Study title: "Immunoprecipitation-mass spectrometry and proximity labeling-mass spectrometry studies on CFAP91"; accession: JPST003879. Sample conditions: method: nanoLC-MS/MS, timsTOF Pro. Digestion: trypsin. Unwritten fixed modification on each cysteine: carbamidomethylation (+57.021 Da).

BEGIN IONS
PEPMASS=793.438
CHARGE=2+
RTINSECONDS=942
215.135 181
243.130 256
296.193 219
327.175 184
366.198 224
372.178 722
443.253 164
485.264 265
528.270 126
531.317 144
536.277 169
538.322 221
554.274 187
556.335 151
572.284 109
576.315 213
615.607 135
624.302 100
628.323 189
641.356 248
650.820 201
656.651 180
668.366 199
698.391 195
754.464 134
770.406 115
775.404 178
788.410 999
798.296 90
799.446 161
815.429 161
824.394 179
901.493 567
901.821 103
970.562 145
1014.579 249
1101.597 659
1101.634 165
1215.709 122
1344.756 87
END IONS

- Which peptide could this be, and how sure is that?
  ELELSLIEQGVIDK
Confidence: 99%

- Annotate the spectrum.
  - 531.317: y5
- 788.410: y7
- 901.493: y8
- 1014.579: y9
- 1101.597: y10
- 243.130: b2
- 372.178: b3
- 485.264: b4
- 572.284: b5
- 641.356: y6-H2O
- 770.406: y7-H2O
- 554.274: b5-H2O
- 215.135: a2

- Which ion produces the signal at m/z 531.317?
  mz=531.317; ion=y5; description=the last 5 residues (GVIDK), charge 1+